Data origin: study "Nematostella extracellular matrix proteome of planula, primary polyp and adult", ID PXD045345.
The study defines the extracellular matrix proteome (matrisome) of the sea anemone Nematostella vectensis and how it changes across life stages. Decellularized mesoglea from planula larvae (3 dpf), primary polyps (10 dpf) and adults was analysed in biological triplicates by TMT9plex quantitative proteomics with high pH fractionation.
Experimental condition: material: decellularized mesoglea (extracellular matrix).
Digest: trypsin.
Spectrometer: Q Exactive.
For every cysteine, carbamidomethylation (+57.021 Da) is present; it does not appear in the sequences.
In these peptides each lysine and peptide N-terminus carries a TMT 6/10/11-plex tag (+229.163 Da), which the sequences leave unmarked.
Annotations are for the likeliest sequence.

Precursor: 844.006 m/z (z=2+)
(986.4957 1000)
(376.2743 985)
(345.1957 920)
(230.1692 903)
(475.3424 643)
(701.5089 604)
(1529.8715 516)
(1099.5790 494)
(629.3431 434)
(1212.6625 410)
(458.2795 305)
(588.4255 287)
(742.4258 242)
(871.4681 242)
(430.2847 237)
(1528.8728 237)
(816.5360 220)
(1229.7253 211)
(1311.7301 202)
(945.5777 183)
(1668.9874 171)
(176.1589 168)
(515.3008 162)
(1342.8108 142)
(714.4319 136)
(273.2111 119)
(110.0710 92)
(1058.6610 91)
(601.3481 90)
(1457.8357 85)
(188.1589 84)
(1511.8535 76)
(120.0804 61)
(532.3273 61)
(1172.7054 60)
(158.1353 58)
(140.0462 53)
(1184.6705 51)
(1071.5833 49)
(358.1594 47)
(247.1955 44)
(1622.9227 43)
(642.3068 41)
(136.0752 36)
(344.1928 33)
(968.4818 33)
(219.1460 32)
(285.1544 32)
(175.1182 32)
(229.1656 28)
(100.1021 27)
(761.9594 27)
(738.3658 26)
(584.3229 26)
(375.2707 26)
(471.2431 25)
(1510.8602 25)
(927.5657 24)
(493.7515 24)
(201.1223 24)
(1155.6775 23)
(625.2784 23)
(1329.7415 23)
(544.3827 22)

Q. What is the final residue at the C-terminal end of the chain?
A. Lysine (K)

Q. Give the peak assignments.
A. [(986.50, "b7"), (376.27, "y1"), (345.20, "b1"), (230.17, "intact tag"), (475.34, "y2"), (701.51, "y4"), (1099.58, "b8"), (629.34, "b4"), (1212.66, "b9"), (458.28, "b2"), (588.43, "y3"), (742.43, "b5"), (871.47, "b6"), (430.28, "a2"), (816.54, "y5"), (1229.73, "y9"), (1311.73, "b10"), (945.58, "y6"), (515.30, "b3"), (1342.81, "y10"), (714.43, "a5"), (1058.66, "y7"), (601.35, "a4"), (1172.71, "y8"), (1184.67, "a9"), (1071.58, "a8"), (358.16, "int. LED"), (968.48, "b7-H2O"), (285.15, "int. IGN"), (471.24, "int. LEDL"), (927.57, "y6-H2O"), (1155.68, "y8-NH3")]

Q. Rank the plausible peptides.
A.
1. DIGNLEDLIVK (almost certain)